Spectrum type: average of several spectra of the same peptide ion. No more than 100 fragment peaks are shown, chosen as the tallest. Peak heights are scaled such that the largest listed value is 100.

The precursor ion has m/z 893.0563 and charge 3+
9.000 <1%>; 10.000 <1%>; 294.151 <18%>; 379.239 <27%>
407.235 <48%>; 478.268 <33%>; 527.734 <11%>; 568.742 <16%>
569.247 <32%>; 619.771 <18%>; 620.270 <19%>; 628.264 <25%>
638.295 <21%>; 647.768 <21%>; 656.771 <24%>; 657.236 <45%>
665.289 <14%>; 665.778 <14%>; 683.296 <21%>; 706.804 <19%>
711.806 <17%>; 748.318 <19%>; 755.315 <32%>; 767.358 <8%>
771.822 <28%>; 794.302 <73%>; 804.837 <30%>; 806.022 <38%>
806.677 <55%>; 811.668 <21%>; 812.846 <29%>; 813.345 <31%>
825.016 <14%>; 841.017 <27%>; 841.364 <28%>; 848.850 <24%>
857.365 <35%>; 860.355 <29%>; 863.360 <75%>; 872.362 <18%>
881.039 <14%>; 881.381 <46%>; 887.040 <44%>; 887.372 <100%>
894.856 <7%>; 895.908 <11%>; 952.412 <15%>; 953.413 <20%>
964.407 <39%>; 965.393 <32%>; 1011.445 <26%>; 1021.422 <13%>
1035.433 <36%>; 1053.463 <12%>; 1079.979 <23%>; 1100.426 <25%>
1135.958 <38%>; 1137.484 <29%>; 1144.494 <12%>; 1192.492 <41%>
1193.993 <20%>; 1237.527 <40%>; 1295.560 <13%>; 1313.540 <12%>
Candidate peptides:
  VGHLAC[+57.0215]QDATDSGQTTAGLHHEEGDA (0.99)
Elemental formula: C107H165N35O44S; Share of listed intensity explained: 64%; Residues whose order the peaks leave open: V1-G2, Q7-D8, G18-L19, H21-A26
Fragment matches: b3 294.15, a4 379.24, b4 407.24, b5 478.27, y11++ 568.74, b12++ 628.26, b6 638.30, b13-H2O++ 647.77, b13++ 656.77, y6 657.24, y13++ 683.30, y14++ 711.81, y15++ 755.32, y7 794.30, y16++ 812.85, b16-NH3++ 813.35, y24+++ 841.02, y24+++ iso1 841.36, b17-NH3++ 848.85, b17++ 857.37, y17++ 863.36, b8 881.38, precursor-H2O+++ 887.04, precursor-NH3+++ 887.37, b9 952.41, y9 964.41, y10 1035.43, b10 1053.46, y21++ 1100.43, y22++ 1135.96, y23++ 1192.49, y12 1237.53

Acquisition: Sample from Zea mays. The experiment used CID for fragmentation.